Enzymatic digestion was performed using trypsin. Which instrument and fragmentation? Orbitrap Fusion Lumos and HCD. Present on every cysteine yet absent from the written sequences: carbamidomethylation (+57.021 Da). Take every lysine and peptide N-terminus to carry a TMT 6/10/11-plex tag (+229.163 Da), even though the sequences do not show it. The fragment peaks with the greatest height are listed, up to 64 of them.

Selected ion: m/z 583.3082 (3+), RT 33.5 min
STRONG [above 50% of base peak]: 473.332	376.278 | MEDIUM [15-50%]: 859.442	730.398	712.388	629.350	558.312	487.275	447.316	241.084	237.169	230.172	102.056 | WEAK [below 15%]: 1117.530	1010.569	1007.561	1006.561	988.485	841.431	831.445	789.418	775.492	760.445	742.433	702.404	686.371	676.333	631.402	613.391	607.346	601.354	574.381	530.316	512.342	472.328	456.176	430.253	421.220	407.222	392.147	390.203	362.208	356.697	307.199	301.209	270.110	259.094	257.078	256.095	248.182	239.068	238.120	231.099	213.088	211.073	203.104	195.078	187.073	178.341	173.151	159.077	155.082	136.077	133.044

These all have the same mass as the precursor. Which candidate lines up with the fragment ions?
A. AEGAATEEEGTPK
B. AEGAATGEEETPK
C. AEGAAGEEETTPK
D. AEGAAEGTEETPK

Final answer: A, AEGAATEEEGTPK. b and y ions with a match: 15 for A, 10 for B, 10 for C and 9 for D.

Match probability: 0.99
Annotation:
- 102.056: imm(E)
- 159.077: int. GT
- 187.073: int. EG
- 203.104: int. TE-CO
- 213.088: int. TE-H2O
- 230.172: intact tag
- 231.099: int. TE
- 237.169: y2²⁺
- 241.084: int. EE-H2O
- 259.094: int. EE
- 301.209: b1
- 307.199: y4-H2O²⁺
- 376.278: y1
- 430.253: b2
- 473.332: y2
- 487.275: b3
- 530.316: a4
- 558.312: b4
- 574.381: y3
- 601.354: a5
- 613.391: y4-H2O
- 629.350: b5
- 631.402: y4
- 702.404: a6
- 712.388: b6-H2O
- 730.398: b6
- 742.433: y5-H2O
- 760.445: y5
- 831.445: a7
- 841.431: b7-H2O
- 859.442: b7
- 988.485: b8
- 1117.530: b9